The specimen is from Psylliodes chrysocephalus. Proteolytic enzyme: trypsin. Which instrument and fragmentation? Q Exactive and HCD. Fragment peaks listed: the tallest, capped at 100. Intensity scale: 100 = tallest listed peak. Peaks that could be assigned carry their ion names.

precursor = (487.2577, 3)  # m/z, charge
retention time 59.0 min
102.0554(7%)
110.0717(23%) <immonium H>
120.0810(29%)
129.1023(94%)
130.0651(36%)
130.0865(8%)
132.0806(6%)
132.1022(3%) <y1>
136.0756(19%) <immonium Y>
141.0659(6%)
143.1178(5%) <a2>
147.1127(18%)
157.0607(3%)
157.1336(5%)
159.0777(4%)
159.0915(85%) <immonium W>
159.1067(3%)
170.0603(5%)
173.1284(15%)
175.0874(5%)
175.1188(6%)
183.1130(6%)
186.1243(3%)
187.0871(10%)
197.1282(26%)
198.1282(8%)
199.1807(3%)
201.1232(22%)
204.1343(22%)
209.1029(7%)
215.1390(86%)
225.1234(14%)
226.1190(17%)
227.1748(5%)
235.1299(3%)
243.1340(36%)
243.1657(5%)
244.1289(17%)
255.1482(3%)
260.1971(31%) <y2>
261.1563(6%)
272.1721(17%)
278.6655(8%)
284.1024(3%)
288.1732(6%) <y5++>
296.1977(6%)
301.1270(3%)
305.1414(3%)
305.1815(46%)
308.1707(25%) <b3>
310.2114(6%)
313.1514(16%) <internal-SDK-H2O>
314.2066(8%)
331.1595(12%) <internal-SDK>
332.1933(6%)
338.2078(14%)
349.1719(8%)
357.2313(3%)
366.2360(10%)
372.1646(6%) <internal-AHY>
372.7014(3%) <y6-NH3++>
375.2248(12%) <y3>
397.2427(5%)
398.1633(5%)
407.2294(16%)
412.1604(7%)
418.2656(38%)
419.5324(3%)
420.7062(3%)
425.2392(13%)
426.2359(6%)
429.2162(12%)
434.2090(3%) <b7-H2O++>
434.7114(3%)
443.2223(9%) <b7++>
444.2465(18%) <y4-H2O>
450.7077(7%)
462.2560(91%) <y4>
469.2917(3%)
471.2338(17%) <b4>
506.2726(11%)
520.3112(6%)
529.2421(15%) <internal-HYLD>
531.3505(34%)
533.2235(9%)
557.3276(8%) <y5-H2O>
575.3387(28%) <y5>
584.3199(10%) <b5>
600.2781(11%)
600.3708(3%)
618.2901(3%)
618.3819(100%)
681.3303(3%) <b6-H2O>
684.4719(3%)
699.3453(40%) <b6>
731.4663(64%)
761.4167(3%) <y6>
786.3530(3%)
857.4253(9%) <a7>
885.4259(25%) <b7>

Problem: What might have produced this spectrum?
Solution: VAHYLDWLSDKI
Estimated confidence: 95%
Probably mixed in: ELLSLLTGK, charge 2, m/z 487.30; its peaks: 147.1127 -> y1 | 204.1343 -> y2 | 243.1340 -> b2 | 305.1815 -> y3 | 418.2656 -> y4 | 531.3505 -> y5 | 618.3819 -> y6 | 731.4663 -> y7